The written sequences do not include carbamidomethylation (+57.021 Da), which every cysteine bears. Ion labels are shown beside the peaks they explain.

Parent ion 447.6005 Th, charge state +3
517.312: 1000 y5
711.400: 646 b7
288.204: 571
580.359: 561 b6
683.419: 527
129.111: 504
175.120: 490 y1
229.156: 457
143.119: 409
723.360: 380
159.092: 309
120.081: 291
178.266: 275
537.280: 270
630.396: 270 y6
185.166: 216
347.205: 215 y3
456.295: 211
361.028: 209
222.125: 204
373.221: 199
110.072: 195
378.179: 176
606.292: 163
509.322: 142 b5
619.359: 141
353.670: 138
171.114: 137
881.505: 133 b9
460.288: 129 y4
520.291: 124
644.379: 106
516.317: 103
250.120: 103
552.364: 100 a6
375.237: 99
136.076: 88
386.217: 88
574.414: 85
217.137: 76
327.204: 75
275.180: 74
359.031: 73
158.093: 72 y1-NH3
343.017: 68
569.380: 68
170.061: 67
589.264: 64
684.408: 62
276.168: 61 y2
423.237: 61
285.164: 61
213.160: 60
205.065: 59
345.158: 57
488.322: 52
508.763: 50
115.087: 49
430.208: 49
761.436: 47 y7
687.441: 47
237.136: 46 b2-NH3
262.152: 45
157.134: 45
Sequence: RPIAAAMLGLATR
Confidence: 0.99
Mods: none | Calculated mass: 1339.7758 Da | Intensity explained: 33% | Protein: Probable monooxygenase protein (RHE_CH02034, Q2K8L8) | Protein's organism: Rhizobium etli | Order not fixed by the main ion series: R1-A5
Likely also present: LVNIALPR, 2+, precursor 448.29. Ions: 213.160 is b2 | 327.204 is b3 | 456.295 is y4 | 569.380 is y5 | 683.419 is y6

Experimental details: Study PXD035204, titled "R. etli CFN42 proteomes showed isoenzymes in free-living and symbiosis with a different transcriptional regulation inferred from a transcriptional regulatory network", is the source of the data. The sample was prepared from Rhizobium etli CFN 42. Enzyme: trypsin. Acquisition details: instrument LTQ, fragmentation HCD.